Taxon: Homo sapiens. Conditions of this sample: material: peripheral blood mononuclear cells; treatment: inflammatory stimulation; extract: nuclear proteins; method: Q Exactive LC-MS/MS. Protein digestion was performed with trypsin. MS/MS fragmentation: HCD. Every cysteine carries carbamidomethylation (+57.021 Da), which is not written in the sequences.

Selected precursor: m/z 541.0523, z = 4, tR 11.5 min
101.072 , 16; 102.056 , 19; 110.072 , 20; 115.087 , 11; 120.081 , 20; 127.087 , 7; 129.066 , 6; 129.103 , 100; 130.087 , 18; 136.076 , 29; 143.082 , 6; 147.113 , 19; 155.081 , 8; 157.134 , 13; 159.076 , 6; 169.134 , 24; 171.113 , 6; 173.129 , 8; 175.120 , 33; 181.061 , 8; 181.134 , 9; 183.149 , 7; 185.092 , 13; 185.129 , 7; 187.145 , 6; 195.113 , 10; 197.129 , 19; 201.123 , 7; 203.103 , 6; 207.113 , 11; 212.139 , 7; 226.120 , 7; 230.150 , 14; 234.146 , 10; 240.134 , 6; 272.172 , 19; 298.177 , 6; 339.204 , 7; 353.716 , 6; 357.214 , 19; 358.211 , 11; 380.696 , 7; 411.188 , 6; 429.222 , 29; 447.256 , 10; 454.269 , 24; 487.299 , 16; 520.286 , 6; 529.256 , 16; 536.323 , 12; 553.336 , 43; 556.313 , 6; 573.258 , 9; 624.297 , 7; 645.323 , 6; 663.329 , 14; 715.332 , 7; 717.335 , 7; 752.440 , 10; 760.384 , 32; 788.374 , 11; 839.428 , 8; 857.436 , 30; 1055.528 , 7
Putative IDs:
1. KVEPVPVTKQPTPPSEAAASK (prob. 0.99)
Share of listed intensity explained: 48% | Bond coverage: 10 of 20 | From protein: Kinectin (KTN1, Q86UP2) | Taxon: Homo sapiens | Order not fixed by the main ion series: K1-E3, P6-Q10, P11-T12, S15-E16
Labelled peaks: y_1 147.11; y_2 234.15; y_5 447.26; y_7 663.33; y_8 760.38; y_8²⁺ 380.70; y_9 857.44; y_9²⁺ 429.22; y_11 1055.53; b_3 357.21; b_4 454.27; b_5 553.34; y_1-H2O 129.10; y_1-NH3 130.09; y_4-H2O 358.21; y_7-H2O 645.32; y_9-H2O 839.43; b_3-H2O 339.20; int PVT 298.18; int PPSE 411.19; imm(Q) 101.07; imm(E) 102.06